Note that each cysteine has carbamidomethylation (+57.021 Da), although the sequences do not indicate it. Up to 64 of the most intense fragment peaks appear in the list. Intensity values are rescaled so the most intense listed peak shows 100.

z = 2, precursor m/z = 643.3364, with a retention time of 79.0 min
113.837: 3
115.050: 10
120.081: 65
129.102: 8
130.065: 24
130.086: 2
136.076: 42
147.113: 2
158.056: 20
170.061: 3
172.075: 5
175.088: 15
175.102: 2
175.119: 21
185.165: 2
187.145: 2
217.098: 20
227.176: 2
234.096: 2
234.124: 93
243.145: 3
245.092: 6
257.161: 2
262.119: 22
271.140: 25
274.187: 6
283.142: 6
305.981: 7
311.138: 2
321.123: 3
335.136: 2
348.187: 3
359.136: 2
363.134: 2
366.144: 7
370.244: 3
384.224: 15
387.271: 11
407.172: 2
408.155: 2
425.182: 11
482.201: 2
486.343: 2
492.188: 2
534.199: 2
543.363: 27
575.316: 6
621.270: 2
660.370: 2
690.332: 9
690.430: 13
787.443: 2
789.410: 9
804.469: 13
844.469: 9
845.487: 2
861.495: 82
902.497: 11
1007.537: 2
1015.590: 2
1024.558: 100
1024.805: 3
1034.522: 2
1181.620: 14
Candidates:
1. NFYGNFGVLVR - 0.99
PTMs: none; Calculated monoisotopic mass: 1284.6615 Da; Error: -2.5 ppm; Cleavages seen: 9 of 10; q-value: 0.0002; Order not fixed by the main ion series: N1-F2
Ion assignments: 120.08: imm(F), 136.08: imm(Y), 175.12: y1, 234.12: a2, 245.09: b2-NH3, 257.16: y2-NH3, 262.12: b2, 274.19: y2, 283.14: FY-CO internal, 311.14: FY internal, 335.14: YGN internal, 370.24: y3-NH3, 387.27: y3, 407.17: b3-H2O, 408.16: b3-NH3, 425.18: b3, 482.20: b4, 486.34: y4, 543.36: y5, 690.43: y6, 787.44: y7-NH3, 804.47: y7, 844.47: y8-NH3, 861.50: y8, 1007.54: y9-NH3, 1024.56: y9

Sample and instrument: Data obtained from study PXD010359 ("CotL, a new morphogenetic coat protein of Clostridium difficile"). Sample from Clostridioides difficile 630. The sample: strain: 630; material: spores; extract: total spore proteins, urea 8 M. The protease here was trypsin. Mass spectrometer: Q Exactive HF. Fragmentation method: HCD.